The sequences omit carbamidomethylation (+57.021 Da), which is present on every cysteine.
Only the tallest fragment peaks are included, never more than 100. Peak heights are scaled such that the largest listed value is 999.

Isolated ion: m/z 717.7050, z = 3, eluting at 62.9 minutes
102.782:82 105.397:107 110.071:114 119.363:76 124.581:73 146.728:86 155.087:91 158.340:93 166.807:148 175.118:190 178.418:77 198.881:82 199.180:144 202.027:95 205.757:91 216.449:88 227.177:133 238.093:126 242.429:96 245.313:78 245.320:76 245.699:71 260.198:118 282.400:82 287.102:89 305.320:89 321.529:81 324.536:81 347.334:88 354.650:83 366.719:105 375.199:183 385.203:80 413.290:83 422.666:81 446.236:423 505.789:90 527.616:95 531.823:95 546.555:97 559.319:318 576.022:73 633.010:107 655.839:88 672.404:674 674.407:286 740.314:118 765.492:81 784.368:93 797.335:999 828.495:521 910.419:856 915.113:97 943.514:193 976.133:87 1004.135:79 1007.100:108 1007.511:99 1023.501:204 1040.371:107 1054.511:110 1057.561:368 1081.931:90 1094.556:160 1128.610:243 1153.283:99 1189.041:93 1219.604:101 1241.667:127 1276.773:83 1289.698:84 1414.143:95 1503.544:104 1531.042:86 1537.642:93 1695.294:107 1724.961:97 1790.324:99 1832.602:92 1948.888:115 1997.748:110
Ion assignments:
y1 +R 175.118
y3 +AE 375.199
y4 +A 446.236
y5 +L 559.319
y6 +L 672.404
y8 +GV 828.495
y9 +D 943.514
y10 +N 1057.561
y11 +A 1128.610
b2 +[Carbamyl]-GH 238.093
b7 740.314
b8 +G 797.335
b9 +I 910.419
b10 +L 1023.501
internal IL-CO 199.180
internal IL 227.177
imm H 110.071
First choice: [Carbamyl]-GHAGTCLGILANDGVLLAAER [confident]
Modifications: carbamylation on the N-terminus
Chemical formula: C90H151N29O30S
Monoisotopic mass: 2150.0902 Da
Precursor error: +1.4 ppm
Backbone bonds with an ion: 13 of 20
From protein: Proteasome subunit alpha type-4 (PSMA4, P25789)
Precursor neutral mass: 2150.093 Da
Residues the ladder does not order: G1-H2, A3-L7, G14-V15, A19-E20

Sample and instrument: In terms of species, the sample is from Homo sapiens. Sample details: clinical group: histologically normal; time: adult; material: monocytes; extract: basic reversed-phase peptide fractionation; method: basic reversed-phase fractionation, LTQ Orbitrap Velos; fraction: 21. Note that fragmentation was by HCD.